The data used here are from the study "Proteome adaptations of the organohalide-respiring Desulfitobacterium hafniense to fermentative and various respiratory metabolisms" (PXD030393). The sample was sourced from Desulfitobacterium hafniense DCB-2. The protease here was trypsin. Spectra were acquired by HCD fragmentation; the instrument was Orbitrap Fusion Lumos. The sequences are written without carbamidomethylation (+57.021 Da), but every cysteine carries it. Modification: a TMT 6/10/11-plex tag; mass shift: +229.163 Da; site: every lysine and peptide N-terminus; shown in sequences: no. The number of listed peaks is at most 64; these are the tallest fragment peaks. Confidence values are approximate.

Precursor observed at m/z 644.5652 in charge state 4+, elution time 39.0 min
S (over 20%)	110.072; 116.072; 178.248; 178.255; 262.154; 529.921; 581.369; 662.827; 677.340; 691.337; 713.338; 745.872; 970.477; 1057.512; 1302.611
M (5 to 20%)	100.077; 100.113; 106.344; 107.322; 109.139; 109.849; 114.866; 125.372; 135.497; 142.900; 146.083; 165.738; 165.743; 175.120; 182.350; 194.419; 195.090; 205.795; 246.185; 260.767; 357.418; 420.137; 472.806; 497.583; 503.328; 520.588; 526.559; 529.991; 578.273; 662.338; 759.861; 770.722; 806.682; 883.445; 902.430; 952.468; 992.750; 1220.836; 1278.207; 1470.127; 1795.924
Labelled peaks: 175.120 [y1 +R], 262.154 [y2 +S], 713.338 [y6], 883.445 [y8 +GL], 970.477 [y9 +S], 1057.512 [y10 +S], 662.827 [b11(2+)], 691.337 [b12(2+) +G], 759.861 [b13(2+) +H], 952.468 [y9-18], 110.072 [immonium H]
Sequence: SSSRGPYESGSGHSSGLGHQESR
Chance of being right: 0.90
Other candidates: n/a
Mods: only the fixed ones | Formula: C101[13C]4H164N35[15N]O40 | Mass error: +11.9 ppm | Backbone bonds with an ion: 8 of 22 | Protein match: Hornerin (HRNR, Q86YZ3) | Protein positions: 568-590 | Species: Homo sapiens | Measured neutral mass: 2574.232 Da | Residues whose order the peaks leave open: S1-S11, G16-L17, G18-E21